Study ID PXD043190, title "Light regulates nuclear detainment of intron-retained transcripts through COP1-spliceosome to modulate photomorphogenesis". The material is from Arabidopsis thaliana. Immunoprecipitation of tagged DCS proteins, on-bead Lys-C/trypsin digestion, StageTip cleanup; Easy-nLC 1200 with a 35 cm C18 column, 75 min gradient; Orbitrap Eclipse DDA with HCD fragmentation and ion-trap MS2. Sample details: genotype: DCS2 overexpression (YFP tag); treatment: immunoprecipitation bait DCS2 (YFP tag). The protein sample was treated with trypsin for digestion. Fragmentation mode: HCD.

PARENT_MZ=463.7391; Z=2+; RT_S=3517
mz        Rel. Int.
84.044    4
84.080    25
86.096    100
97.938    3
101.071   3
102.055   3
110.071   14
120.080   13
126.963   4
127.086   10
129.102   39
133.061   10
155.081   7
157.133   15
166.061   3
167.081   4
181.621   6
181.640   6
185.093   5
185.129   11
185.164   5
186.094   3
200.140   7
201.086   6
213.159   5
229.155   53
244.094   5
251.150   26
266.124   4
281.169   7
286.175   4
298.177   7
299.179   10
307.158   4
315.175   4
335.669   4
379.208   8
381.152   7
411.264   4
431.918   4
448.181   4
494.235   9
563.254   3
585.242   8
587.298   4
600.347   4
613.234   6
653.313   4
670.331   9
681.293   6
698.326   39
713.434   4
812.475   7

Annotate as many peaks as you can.
84.04 -> imm. Q-NH3 | 86.10 -> imm. L/I | 101.07 -> imm. Q | 110.07 -> imm. H | 120.08 -> imm. F | 127.09 -> internal-GP-CO | 155.08 -> internal-GP | 229.16 -> y2 | 244.09 -> internal-QD | 251.15 -> b2 | 266.12 -> internal-HQ | 286.18 -> y3 | 379.21 -> b3 | 381.15 -> internal-HQD | 448.18 -> internal-QDFG | 494.24 -> b4 | 670.33 -> a6 | 681.29 -> b6-NH3 | 698.33 -> b6

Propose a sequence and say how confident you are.
- LHQDFGPL 0.95

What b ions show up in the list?
b2, b3, b4 and b6.

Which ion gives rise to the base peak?
Ion: imm. L/I. m/z: 86.096. Corresponds to the immonium ion of leucine or isoleucine.